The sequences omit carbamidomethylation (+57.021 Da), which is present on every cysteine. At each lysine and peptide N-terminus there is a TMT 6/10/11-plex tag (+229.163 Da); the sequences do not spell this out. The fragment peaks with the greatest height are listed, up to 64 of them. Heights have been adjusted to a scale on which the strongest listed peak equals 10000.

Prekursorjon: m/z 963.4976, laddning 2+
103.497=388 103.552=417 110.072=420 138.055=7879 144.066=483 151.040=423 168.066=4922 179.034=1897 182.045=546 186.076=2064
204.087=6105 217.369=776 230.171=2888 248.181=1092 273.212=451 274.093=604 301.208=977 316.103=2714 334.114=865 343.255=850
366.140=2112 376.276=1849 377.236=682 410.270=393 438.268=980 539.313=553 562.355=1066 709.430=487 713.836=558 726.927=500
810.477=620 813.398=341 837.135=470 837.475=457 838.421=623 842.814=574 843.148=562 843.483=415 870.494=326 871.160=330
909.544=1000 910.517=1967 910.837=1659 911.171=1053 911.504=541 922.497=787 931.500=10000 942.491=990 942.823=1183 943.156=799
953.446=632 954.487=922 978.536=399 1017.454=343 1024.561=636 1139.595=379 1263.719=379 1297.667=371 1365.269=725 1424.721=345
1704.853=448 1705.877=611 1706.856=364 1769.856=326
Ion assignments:
- 376.276: y1
- 562.355: y2
- 709.430: y3
- 810.477: y4
- 909.544: y5
- 1024.561: y6
- 1139.595: y7
- 813.398: y11++
- 301.208: b1
- 438.268: b2
- 539.313: b3
- 1017.454: b7
- 1424.721: y10-CH4SO
- 273.212: a1
- 410.270: a2
- 931.500: parent-CH4SO++
- 954.487: parent-H2O++
- 110.072: immonium H
- 230.171: tag ion
Match: AHTM[+15.9949]TDDVTFWK [fairly confident]
Chemical formula: C81[13C]8H134N18[15N]2O25S; Calculated monoisotopic mass: 1924.9759 Da; Precursor mass error: +2.5 ppm; Intensity explained: 32%; Protein: Clathrin heavy chain 1 (Cltc, P11442); Protein positions: 101-112; Species: Rattus norvegicus; Measured neutral mass: 1924.981 Da

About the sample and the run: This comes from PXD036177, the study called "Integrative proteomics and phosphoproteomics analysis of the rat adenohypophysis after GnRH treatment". The sample comes from Rattus norvegicus. Sample conditions: material: adenohypophysis; multiplexed conditions: negative control and GnRH (gonadorelin) treated. For digestion, trypsin was used. The instrument in this experiment was Q Exactive HF; ions were fragmented by HCD.